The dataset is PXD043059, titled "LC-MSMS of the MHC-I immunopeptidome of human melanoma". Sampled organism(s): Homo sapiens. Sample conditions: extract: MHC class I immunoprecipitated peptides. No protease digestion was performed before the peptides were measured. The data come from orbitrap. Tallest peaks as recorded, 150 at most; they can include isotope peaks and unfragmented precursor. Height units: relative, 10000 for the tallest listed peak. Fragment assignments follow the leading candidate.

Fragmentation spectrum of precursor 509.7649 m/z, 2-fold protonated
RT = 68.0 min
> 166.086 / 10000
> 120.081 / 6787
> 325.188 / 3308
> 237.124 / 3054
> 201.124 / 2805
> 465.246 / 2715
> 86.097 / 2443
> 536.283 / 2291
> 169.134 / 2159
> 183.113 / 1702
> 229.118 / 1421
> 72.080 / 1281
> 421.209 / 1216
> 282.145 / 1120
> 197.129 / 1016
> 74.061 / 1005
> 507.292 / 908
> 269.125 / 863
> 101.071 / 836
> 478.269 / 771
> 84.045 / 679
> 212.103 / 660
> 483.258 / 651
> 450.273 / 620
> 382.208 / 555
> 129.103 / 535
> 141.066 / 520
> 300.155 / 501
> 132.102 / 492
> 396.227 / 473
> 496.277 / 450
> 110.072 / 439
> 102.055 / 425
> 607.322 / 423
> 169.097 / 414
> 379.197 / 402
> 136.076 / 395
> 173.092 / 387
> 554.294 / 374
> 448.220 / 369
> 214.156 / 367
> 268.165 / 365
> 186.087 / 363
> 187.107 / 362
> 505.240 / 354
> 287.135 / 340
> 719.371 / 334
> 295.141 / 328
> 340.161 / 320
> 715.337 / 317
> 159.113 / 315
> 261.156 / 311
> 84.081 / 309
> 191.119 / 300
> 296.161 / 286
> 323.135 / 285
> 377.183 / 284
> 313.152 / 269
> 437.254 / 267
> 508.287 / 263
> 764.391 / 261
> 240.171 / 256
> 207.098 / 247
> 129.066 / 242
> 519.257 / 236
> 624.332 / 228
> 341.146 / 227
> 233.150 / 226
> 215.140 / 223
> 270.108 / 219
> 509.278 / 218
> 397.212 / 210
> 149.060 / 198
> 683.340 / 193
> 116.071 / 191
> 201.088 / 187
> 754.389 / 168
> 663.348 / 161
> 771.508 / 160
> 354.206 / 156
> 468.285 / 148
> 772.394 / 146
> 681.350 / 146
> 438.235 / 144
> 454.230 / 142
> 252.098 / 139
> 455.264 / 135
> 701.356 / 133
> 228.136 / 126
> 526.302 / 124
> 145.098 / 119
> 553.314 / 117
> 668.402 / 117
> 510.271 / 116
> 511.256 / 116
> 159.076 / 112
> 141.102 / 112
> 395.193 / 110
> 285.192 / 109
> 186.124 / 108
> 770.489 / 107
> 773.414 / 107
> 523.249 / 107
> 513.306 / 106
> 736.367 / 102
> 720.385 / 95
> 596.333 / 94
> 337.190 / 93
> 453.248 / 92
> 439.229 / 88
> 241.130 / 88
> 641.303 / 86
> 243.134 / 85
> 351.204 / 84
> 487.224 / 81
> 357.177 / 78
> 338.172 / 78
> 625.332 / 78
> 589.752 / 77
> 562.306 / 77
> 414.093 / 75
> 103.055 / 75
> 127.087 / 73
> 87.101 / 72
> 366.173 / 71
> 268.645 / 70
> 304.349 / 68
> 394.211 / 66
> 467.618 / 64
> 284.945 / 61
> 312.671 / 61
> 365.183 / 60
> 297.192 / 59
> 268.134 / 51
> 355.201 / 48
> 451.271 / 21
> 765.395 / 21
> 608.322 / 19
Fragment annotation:
166.09 y1 +F
237.12 y2 +A
338.17 y3 +T
395.19 y4 +G
523.25 y5 +Q
719.37 y7 +PV
229.12 b2 +EV
300.16 b3 +A
397.21 b4 +P
496.28 b5 +V
624.33 b6 +Q
681.35 b7 +G
377.18 y4-H2O
505.24 y5-H2O
701.36 y7-H2O
772.39 y8-H2O
282.15 b3-H2O
379.20 b4-H2O
478.27 b5-H2O
663.35 b7-H2O
764.39 b8-H2O
102.06 a1
201.12 a2
468.29 a5
141.07 internal-GT-H2O
141.10 internal-AP-CO
145.10 internal-TA-CO
159.08 internal-GT
169.10 internal-AP
169.13 internal-PV-CO
173.09 internal-TA
186.09 internal-QG
197.13 internal-PV
228.14 internal-VQ
268.17 internal-VAP
269.13 internal-QGT-H2O
287.14 internal-QGT
325.19 internal-PVQ
382.21 internal-PVQG
396.23 internal-APVQ
483.26 internal-PVQGT
554.29 internal-PVQGTA
72.08 imm V
74.06 imm T
84.05 imm E-H2O
101.07 imm Q
120.08 imm F
625.33 b6 isotope
765.40 b8-H2O isotope
Sequence: EVAPVQGTAF
Assignment confidence: 99%
Monoisotopic mass: 1017.5131 Da | Error: +2.1 ppm | Intensity explained: 64% | Protein: Galactose mutarotase (GALM, Q96C23) | Location: 213-222 | Species: Homo sapiens | Neutral mass: 1017.515 Da | Residues the ladder does not order: E1-V2